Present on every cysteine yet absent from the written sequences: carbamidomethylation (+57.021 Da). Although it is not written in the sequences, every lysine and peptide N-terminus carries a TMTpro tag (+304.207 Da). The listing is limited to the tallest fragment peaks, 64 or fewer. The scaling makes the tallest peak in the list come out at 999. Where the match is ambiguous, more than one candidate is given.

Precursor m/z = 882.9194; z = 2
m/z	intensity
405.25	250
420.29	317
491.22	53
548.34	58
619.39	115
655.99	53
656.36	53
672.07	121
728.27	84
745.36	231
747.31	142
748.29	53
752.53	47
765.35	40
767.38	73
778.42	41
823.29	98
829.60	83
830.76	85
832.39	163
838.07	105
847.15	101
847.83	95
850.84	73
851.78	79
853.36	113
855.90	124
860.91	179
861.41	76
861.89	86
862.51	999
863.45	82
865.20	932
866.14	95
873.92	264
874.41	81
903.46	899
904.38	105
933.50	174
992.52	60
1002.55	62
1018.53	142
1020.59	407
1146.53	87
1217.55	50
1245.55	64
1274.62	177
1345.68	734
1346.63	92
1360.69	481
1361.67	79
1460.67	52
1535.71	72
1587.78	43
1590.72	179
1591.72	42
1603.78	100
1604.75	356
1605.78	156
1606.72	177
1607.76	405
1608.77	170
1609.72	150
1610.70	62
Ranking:
1. DAGAQDASPQDTER (confidence 0.99)
Modifications: only the fixed ones
Elemental formula: C64[13C]7H114N20[15N]2O30
Mass error: -0.2 ppm
Share of listed intensity explained: 59%
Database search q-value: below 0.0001
Organism: Streptomyces formicae
Precursor neutral mass: 1763.824 Da
Matched peaks:
y3 +TER 405.25
y6 +PQD 745.36
y7 +S 832.39
y8 +A 903.46
y9 +D 1018.53
y10 +Q 1146.53
y11 +A 1217.55
y12 +G 1274.62
y13 +A 1345.68
b1 +D 420.29
b2 +A 491.22
b3 +G 548.34
b4 +A 619.39
b5 +Q 747.31
b6 +D 862.51
b7 +A 933.50
b8 +S 1020.59
b10 +PQ 1245.55
b11 +D 1360.69
b13 +TE 1590.72
y6-NH3 728.27
b8-H2O 1002.55
a8 992.52
prec-H2O++ 873.92
b5 isotope 748.29
b6 isotope 863.45
y8 isotope 904.38
y13 isotope 1346.63
b11 isotope 1361.67
b13 isotope 1591.72

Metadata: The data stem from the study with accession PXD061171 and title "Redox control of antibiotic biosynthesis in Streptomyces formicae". Sample species: Streptomyces formicae. Recorded for this sample: material: whole-cell biomass; medium: SFM agar; time: 5 days growth. The sample was digested using trypsin. MS instrument: Orbitrap Eclipse | fragmentation: CID. The fragment scans are low resolution (about ±0.5 m/z).